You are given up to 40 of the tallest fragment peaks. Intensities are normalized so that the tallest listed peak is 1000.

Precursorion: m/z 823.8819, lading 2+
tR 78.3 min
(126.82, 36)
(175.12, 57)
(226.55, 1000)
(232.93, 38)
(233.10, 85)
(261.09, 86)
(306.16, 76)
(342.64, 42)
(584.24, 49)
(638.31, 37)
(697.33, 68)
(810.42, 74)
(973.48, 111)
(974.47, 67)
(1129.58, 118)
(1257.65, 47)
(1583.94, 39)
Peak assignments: 1129.58 y9+; 973.48 y7+; 261.09 b2+; 233.10 a2+; 306.16 y2+; 810.42 y6+; 697.33 y5+; 175.12 y1+; 584.24 y4+; 1257.65 y10+
Putative peptide: MEEQGVYLIYDMR (0.99)
Modified residues: none | Calculated monoisotopic mass: 1645.7480 Da | Bonds covered: 9 of 12 | Measured neutral mass: 1645.749 Da | Order not shown by the fragments: M1-E2, G5-V6, Y10-D11

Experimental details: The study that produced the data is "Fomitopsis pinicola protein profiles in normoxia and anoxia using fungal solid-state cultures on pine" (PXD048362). Source organism: Fomitopsis pinicola. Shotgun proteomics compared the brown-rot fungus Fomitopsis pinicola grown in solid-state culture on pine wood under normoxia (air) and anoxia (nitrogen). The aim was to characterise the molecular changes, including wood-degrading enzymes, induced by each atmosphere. The sample was digested using trypsin. The instrument in this experiment was Orbitrap Exploris 480.